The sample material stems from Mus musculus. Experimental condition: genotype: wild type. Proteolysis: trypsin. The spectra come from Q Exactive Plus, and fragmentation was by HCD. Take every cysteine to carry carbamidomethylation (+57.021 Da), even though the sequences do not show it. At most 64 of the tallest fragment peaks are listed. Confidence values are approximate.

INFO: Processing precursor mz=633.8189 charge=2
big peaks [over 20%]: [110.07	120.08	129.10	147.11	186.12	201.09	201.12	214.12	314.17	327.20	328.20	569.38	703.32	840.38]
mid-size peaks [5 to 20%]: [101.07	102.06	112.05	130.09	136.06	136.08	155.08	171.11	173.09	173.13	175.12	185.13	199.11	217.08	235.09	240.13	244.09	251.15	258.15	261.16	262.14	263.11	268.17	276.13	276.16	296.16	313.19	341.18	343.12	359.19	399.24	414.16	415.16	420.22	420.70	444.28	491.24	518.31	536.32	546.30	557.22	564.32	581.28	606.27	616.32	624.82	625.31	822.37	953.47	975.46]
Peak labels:
m/z 147.11: y1
m/z 276.16: y2
m/z 491.24: y4
m/z 606.27: y5
m/z 703.32: y6
m/z 840.38: y7
m/z 420.70: y7^2
m/z 953.47: y8
m/z 201.09: b2
m/z 314.17: b3
m/z 564.32: b5
m/z 129.10: y1-H2O
m/z 130.09: y1-NH3
m/z 258.15: y2-H2O
m/z 822.37: y7-H2O
m/z 296.16: b3-H2O
m/z 546.30: b5-H2O
m/z 102.06: a1
m/z 173.09: a2
m/z 536.32: a5
m/z 624.82: precursor-H2O^2
m/z 625.31: precursor-NH3^2
m/z 185.13: int. AI
m/z 217.08: int. DT
m/z 244.09: int. NE
m/z 251.15: int. LH
m/z 557.22: int. PDTNE
m/z 110.07: Imm-H
Interpretation: Q(deam)AILHPDTNEK, confident
Modifications: deamidation on Q1; Theoretical neutral mass: 1265.6252 Da; Precursor error: -1.5 ppm; Intensity explained: 51%; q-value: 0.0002; Protein match: Sideroflexin-5 (Sfxn5, Q925N0); Order taken from the database: Q1-A2, T8-N9